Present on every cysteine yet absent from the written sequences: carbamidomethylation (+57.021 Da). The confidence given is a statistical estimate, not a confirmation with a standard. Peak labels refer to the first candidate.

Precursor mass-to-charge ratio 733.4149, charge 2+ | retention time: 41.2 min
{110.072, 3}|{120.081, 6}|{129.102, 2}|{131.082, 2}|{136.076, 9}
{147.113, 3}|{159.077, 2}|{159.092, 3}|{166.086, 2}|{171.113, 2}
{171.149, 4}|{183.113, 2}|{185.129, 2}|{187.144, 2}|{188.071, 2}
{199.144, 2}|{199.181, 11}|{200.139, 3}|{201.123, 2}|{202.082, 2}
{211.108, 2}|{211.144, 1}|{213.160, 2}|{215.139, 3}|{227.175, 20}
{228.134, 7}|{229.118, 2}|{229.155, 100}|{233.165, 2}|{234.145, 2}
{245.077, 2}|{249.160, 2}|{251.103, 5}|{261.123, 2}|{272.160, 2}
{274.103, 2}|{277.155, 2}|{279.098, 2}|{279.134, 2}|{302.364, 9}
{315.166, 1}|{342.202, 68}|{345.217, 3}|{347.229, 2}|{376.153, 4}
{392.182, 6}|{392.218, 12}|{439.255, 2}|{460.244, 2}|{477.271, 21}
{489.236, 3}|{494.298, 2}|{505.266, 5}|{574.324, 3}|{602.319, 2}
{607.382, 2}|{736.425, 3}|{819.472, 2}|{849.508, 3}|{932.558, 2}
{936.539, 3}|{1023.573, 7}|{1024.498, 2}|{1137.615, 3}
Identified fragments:
147.113 y1 +K
234.145 y2 +S
347.229 y3 +L
494.298 y4 +F
607.382 y5 +L
736.425 y6 +E
849.508 y7 +L
936.539 y8 +S
1023.573 y9 +S
1137.615 y10 +N
129.102 y1-H2O
477.271 y4-NH3
120.081 imm F
Ranking:
- SKINSSLELFLSK, probability 0.90
Modifications: none
Formula: C66H112N16O21
Share of listed intensity explained: 15%
Source protein: SPOR domain-containing protein (JBJ86_05245, A0AAN5PEV8)
Organism: Legionella pneumophila
Residues the ladder does not order: S1-I3

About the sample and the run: The sample comes from Legionella pneumophila. Protease: trypsin. The mass spectrometer used was Q Exactive, with HCD as the fragmentation method.